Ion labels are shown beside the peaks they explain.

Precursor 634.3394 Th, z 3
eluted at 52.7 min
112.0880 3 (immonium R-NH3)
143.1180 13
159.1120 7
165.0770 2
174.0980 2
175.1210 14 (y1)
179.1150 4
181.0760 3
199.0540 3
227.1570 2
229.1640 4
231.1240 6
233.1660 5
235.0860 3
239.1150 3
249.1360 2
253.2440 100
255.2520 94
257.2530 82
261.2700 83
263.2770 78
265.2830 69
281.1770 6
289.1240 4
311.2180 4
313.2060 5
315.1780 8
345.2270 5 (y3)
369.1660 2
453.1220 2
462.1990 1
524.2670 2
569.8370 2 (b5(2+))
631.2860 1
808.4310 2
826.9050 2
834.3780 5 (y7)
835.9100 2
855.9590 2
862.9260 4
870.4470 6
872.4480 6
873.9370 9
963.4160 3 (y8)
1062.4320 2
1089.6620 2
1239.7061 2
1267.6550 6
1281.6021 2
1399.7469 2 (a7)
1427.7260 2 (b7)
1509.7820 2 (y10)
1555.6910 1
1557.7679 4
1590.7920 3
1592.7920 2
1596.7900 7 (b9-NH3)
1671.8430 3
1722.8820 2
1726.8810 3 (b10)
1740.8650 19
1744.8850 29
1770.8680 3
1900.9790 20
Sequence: [TMTpro]-SK[TMTpro]NEAEC[Carbamidomethyl]EGLR
Confidence: 90%
Also possible: none
Chemical formula: C66[13C]14H135N19[15N]4O27S
Calculated mass: 1899.9970 Da
Error: -0.3 ppm
Explained intensity: 6%
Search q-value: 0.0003
Source protein: Protein regulator of cytokinesis 1 isoform X1 (Prc1, A0A9J7FMG0)
Residues: 230-240
Residues whose order the peaks leave open: K2-N3, E6-C7, G9-L10

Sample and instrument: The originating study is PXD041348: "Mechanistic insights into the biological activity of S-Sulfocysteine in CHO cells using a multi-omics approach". Species: Cricetulus griseus. Protease used: trypsin. Acquisition instrument: timsTOF Pro.